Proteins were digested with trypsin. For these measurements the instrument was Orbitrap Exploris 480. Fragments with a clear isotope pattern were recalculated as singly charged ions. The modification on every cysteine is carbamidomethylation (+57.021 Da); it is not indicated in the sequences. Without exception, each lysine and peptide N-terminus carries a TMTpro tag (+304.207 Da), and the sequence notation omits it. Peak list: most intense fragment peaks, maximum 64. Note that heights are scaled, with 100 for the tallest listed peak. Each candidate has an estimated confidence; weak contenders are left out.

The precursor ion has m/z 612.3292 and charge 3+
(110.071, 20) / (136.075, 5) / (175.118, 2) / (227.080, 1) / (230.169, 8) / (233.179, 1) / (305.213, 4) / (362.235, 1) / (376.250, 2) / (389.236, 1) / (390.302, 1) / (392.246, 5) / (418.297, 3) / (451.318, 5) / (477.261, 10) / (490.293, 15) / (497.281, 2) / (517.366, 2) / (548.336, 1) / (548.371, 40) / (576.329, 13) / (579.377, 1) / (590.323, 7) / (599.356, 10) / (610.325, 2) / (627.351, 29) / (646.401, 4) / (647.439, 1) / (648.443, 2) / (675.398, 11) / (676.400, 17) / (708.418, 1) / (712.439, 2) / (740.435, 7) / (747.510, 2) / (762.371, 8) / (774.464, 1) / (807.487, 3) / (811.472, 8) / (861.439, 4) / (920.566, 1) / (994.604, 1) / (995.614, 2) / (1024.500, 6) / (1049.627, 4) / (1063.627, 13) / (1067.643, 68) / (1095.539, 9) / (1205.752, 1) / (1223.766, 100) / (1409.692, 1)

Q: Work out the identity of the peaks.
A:
m/z 175.118: y1 +R
m/z 590.323: y6
m/z 762.371: y8 +GD
m/z 861.439: y9 +V
m/z 1024.500: y10 +Y
m/z 1095.539: y11 +A
m/z 376.250: b1 +A
m/z 490.293: b2 +N
m/z 627.351: b3 +H
m/z 740.435: b4 +L
m/z 811.472: b5 +A
m/z 610.325: b3-17
m/z 599.356: a3
m/z 712.439: a4
m/z 110.071: immonium H
m/z 136.075: immonium Y
m/z 305.213: cleaved tag

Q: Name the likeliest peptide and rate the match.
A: ANHLAYVGDATVGSR - 99%

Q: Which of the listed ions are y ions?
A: y1, y6, y8, y9, y10 and y11.

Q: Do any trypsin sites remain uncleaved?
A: No missed sites.